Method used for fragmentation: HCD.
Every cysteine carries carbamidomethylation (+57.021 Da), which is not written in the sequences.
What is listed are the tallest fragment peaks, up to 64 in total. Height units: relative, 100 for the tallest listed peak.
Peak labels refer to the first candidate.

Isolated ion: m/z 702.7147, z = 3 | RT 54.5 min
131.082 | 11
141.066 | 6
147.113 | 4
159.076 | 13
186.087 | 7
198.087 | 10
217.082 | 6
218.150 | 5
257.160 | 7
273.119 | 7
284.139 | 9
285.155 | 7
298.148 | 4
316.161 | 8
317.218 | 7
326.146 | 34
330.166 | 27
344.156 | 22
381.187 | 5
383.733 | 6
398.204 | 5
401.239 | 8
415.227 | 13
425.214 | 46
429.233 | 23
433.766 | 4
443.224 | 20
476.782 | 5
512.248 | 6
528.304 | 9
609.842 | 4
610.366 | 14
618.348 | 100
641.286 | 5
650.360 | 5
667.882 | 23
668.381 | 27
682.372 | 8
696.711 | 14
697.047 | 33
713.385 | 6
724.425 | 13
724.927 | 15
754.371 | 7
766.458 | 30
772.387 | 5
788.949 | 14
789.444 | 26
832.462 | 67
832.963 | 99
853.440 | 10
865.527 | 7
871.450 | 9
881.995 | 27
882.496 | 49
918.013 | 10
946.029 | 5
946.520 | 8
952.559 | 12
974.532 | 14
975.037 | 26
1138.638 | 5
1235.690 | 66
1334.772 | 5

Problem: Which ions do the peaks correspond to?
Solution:
147.113 y(1)
218.150 y(2)
317.218 y(3)
610.366 y(6)
766.458 y(8)
383.733 y(8)^2
865.527 y(9)
952.559 y(10)
476.782 y(10)^2
1138.638 y(11)
1235.690 y(12)
618.348 y(12)^2
667.882 y(13)^2
724.425 y(14)^2
788.949 y(15)^2
832.462 y(16)^2
881.995 y(17)^2
946.029 y(19)^2
974.532 y(20)^2
159.076 b(2)
273.119 b(4)
344.156 b(5)
443.224 b(6)
772.387 b(9)
871.450 b(10)
609.842 y(12)-17^2
141.066 b(2)-18
198.087 b(3)-18
326.146 b(5)-18
425.214 b(6)-18
512.248 b(7)-18
641.286 b(8)-18
754.371 b(9)-18
853.440 b(10)-18
131.082 a(2)
316.161 a(5)
415.227 a(6)
696.711 precursor-18^3
697.047 precursor-17^3
186.087 int GGA
217.082 int SE
284.139 int PW
285.155 int GGAV
330.166 int SEL
429.233 int VSEL
668.381 y(13)^2+i
724.927 y(14)^2+i
789.444 y(15)^2+i
832.963 y(16)^2+i
882.496 y(17)^2+i
975.037 y(20)^2+i

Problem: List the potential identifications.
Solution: GTGGAVSELVPWSVGVGHVVAK, firm, 99%